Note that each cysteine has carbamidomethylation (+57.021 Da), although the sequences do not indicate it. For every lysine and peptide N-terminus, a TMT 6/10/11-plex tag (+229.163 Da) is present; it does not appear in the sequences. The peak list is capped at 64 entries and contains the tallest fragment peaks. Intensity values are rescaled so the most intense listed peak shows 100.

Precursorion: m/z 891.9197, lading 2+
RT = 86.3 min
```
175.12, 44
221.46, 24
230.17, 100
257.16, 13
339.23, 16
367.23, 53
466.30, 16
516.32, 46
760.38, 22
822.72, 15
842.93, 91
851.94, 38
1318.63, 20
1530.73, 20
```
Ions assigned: 175.12: y1, 516.32: y4, 760.38: y6, 367.23: b1, 466.30: b2, 257.16: y2-NH3, 1318.63: y11-H3PO4, 339.23: a1, 842.93: parent-H3PO4++, 230.17: tag ion
Best match: HVS[Phospho]FQDEDEIVR (confidence 90%)
Precursor mass error: +3.4 ppm; Matched intensity: 81%; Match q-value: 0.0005; Protein match: Sprouty-related, EVH1 domain-containing protein 1 (Spred1, Q924S8); Organism: Mus musculus; Neutral mass: 1781.825 Da

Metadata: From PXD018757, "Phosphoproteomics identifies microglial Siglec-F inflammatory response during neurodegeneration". This one is from Mus musculus. Phosphoproteomics of mouse models of neurodegeneration (CK-p25, 5XFAD, Tau P301S) in hippocampus and cortex, compared with wild-type or control mice. TMT-multiplexed peptides were enriched for phosphotyrosine, MAPK/CDK substrate motifs or global phosphopeptides. The sample: method: TMT labelled, phosphopeptide enrichment, LC-MS/MS. Protease used: trypsin. Fragment ions were generated by HCD.